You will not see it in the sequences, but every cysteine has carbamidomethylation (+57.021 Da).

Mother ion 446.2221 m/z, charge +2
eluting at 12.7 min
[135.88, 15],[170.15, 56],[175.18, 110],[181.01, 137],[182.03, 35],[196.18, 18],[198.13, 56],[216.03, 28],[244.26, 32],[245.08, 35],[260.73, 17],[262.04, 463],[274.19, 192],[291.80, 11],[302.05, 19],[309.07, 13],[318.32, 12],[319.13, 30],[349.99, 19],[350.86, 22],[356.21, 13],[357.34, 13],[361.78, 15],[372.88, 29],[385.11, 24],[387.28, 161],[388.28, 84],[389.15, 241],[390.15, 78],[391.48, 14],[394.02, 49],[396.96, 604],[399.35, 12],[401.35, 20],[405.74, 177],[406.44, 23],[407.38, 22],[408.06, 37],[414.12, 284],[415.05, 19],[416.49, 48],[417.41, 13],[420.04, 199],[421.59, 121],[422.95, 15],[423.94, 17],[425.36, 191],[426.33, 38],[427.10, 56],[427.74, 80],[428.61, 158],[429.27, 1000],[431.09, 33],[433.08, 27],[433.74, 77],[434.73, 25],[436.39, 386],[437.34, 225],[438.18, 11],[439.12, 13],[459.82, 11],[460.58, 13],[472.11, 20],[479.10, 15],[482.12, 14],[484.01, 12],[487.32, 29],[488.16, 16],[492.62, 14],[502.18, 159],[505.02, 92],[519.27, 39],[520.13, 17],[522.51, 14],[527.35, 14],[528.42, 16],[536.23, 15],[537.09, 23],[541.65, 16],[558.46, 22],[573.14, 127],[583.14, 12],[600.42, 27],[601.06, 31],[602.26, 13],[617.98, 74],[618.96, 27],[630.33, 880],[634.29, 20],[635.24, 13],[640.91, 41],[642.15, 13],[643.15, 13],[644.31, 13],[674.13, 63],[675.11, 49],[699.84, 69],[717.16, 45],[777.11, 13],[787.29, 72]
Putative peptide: NM[Oxidation]GADIVR - 99%
Mods: oxidation on M2
Elemental formula: C35H62N12O13S
Theoretical neutral mass: 890.4280 Da
Precursor error: +1.8 ppm
Intensity explained: 31%
Cleavages seen: 7 of 7
Protein: Isoleucine--tRNA ligase (ileS, A0A2T5IR36)
Residues: 610-617
Taxon: Trichococcus patagoniensis
Precursor neutral mass: 890.430 Da
Order taken from the database: none
Identified fragments:
- 175.18: y1
- 245.08: b2-NH3
- 262.04: b2
- 274.19: y2
- 319.13: b3
- 387.28: y3
- 389.15: y7²⁺
- 502.18: y4
- 505.02: b5
- 573.14: y5
- 630.33: y6
- 717.16: b7

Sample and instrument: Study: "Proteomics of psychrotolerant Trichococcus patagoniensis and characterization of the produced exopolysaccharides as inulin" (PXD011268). Taxon: Trichococcus patagoniensis. Sample details: strain: DSM 18806T; material: cells; treatment: growth at 30 °C; extract: French press lysate, in-gel tryptic digest; fraction: gel slice a. Protein cleavage by trypsin. Acquired on LTQ Orbitrap with CID. Fragment m/z values are accurate only to about 0.5.